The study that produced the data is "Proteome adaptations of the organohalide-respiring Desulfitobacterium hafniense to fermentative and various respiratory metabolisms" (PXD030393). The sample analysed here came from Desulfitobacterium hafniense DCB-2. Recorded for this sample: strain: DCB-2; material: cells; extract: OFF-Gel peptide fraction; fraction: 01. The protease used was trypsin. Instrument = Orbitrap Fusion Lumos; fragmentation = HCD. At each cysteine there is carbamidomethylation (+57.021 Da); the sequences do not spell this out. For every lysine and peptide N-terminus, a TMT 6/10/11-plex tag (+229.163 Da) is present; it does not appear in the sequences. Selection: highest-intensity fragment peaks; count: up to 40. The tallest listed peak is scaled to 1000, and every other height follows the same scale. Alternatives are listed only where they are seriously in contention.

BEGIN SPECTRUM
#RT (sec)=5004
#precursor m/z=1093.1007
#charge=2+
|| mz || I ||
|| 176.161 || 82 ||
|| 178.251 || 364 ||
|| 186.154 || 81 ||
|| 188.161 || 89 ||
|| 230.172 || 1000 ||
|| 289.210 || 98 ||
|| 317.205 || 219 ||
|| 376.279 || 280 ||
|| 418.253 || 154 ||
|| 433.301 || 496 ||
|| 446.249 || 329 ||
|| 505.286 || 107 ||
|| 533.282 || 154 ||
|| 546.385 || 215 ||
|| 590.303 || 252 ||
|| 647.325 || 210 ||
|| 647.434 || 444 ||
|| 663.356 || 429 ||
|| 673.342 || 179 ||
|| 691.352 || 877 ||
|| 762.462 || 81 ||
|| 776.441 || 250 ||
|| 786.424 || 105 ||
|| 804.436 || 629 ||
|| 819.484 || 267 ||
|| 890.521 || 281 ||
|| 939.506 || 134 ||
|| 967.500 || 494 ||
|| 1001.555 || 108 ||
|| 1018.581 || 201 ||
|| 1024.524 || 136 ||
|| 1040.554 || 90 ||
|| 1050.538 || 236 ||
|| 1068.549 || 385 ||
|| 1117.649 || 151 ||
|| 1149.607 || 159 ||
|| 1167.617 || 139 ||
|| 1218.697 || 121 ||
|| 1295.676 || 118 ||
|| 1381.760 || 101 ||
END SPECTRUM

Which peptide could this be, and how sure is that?
SESGTIYTVQAGDTLGK
Match probability: 0.99
Other candidates: -

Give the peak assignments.
376.28  y1
433.30  y2
546.39  y3
647.43  y4
762.46  y5
819.48  y6
890.52  y7
1018.58  y8
1117.65  y9
1218.70  y10
1381.76  y11
317.21  b1
446.25  b2
533.28  b3
590.30  b4
691.35  b5
804.44  b6
967.50  b7
1068.55  b8
1167.62  b9
1295.68  b10
1001.56  y8-NH3
673.34  b5-H2O
786.42  b6-H2O
1050.54  b8-H2O
1149.61  b9-H2O
289.21  a1
418.25  a2
505.29  a3
663.36  a5
776.44  a6
939.51  a7
1040.55  a8
230.17  tag ion

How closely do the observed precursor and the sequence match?
The mass error is +8.6 ppm, as the calculated m/z is 1093.0913.

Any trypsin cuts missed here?
No.

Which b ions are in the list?
b1, b2, b3, b4, b5, b6, b7, b8, b9 and b10.

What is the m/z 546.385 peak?
mz=546.385; ion=y3; description=the last 3 residues (LGK), charge 1+